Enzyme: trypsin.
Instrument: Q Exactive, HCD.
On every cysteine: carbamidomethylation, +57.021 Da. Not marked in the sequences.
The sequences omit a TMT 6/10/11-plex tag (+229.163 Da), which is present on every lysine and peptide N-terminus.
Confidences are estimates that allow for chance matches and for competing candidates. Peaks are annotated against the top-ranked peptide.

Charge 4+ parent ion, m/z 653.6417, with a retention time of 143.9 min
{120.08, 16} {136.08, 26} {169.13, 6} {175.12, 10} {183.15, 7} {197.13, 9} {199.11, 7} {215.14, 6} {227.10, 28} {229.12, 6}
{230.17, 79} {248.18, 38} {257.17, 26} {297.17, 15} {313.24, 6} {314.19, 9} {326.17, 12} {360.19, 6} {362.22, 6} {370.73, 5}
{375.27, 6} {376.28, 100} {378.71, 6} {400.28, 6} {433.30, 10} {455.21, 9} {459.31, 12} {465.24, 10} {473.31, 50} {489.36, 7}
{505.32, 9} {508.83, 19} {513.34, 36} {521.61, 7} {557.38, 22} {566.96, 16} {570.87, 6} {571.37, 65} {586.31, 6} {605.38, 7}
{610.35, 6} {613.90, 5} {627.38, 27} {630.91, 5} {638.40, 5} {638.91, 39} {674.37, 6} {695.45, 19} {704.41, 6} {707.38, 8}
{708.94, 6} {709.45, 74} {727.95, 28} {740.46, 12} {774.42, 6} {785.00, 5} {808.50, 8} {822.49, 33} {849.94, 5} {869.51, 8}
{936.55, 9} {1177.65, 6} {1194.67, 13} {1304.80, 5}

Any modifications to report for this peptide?
No modifications to list.

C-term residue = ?
K, lysine.

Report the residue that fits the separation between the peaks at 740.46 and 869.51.
The interval measures 129.05 and matches glutamate (E), residue mass 129.04.

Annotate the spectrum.
m/z 376.28: y1
m/z 513.34: y2
m/z 257.17: y2(2+)
m/z 627.38: y3
m/z 314.19: y3(2+)
m/z 740.46: y4
m/z 370.73: y4(2+)
m/z 869.51: y5
m/z 1194.67: y8
m/z 400.28: b2
m/z 473.31: b5(2+)
m/z 571.37: b7(2+)
m/z 1304.80: b8
m/z 709.45: b9(2+)
m/z 822.49: b11(2+)
m/z 936.55: b13(2+)
m/z 610.35: y3-NH3
m/z 362.22: y4-NH3(2+)
m/z 1177.65: y8-NH3
m/z 459.31: a3
m/z 169.13: internal PV-CO
m/z 197.13: internal PV
m/z 199.11: internal PE-CO
m/z 227.10: internal PE
m/z 229.12: internal EV
m/z 326.17: internal PEV
m/z 360.19: internal PVY
m/z 455.21: internal PEVE
m/z 136.08: imm. Y
m/z 230.17: tag ion

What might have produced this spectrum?
1) GISTKPVYIPEVELNHK: 0.99

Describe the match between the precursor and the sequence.
Since the calculated m/z is 653.6411, the error works out to +0.9 ppm.